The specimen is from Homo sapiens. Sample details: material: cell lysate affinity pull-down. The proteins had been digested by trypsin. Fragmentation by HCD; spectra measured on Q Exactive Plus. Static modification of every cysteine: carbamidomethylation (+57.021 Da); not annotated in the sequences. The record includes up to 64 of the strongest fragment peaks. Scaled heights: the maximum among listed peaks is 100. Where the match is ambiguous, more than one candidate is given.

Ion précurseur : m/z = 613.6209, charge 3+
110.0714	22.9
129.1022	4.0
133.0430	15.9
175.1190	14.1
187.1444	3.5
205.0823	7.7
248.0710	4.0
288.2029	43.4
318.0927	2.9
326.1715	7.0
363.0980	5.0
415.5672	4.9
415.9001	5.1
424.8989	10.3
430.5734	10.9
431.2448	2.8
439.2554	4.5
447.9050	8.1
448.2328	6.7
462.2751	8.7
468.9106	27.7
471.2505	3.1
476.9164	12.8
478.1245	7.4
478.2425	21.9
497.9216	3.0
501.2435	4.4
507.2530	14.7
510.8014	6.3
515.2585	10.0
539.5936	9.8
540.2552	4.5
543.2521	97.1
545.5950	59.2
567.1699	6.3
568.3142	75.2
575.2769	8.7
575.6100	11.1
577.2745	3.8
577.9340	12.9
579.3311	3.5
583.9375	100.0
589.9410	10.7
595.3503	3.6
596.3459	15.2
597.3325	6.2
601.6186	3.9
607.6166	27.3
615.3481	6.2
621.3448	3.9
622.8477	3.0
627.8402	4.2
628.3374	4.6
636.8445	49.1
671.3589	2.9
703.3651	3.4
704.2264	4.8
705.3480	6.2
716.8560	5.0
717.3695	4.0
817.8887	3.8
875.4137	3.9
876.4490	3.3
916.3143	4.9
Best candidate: DRRPLLTAPDHCSDDA
P(correct): 0.90
PTMs: only the fixed ones; Elemental formula: C74H119N25O28S; Monoisotopic mass: 1837.8377 Da; Error: +1.7 ppm; Share of listed intensity explained: 33%; Bonds covered: 7 of 15; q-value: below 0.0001; Source protein: RNA exonuclease 4 (REXO4, Q9GZR2); Position in protein: 407-422; Measured neutral mass: 1837.841 Da
Peak labels:
110.0714	22.9 <Imm-H>
129.1022	4.0 <unassigned>
133.0430	15.9 <Imm-C(cam)>
175.1190	14.1 <unassigned>
187.1444	3.5 <unassigned>
205.0823	7.7 <y2>
248.0710	4.0 <unassigned>
288.2029	43.4 <unassigned>
318.0927	2.9 <int SDD>
326.1715	7.0 <unassigned>
363.0980	5.0 <int CSD>
415.5672	4.9 <unassigned>
415.9001	5.1 <unassigned>
424.8989	10.3 <unassigned>
430.5734	10.9 <unassigned>
431.2448	2.8 <unassigned>
439.2554	4.5 <unassigned>
447.9050	8.1 <unassigned>
448.2328	6.7 <unassigned>
462.2751	8.7 <b8^2+>
468.9106	27.7 <unassigned>
471.2505	3.1 <unassigned>
476.9164	12.8 <unassigned>
478.1245	7.4 <int CSDD>
478.2425	21.9 <unassigned>
497.9216	3.0 <unassigned>
501.2435	4.4 <unassigned>
507.2530	14.7 <unassigned>
510.8014	6.3 <b9^2+>
515.2585	10.0 <unassigned>
539.5936	9.8 <unassigned>
540.2552	4.5 <unassigned>
543.2521	97.1 <unassigned>
545.5950	59.2 <unassigned>
567.1699	6.3 <y5>
568.3142	75.2 <b10^2+>
575.2769	8.7 <y15^3+>
575.6100	11.1 <y15^3+ iso1>
577.2745	3.8 <unassigned>
577.9340	12.9 <unassigned>
579.3311	3.5 <unassigned>
583.9375	100.0 <unassigned>
589.9410	10.7 <unassigned>
595.3503	3.6 <unassigned>
596.3459	15.2 <unassigned>
597.3325	6.2 <unassigned>
601.6186	3.9 <unassigned>
607.6166	27.3 <precursor-H2O^3+>
615.3481	6.2 <unassigned>
621.3448	3.9 <b5-NH3>
622.8477	3.0 <unassigned>
627.8402	4.2 <b11-H2O^2+>
628.3374	4.6 <b11-NH3^2+>
636.8445	49.1 <b11^2+>
671.3589	2.9 <unassigned>
703.3651	3.4 <unassigned>
704.2264	4.8 <y6>
705.3480	6.2 <unassigned>
716.8560	5.0 <b12^2+>
717.3695	4.0 <unassigned>
817.8887	3.8 <b14^2+>
875.4137	3.9 <unassigned>
876.4490	3.3 <unassigned>
916.3143	4.9 <y8>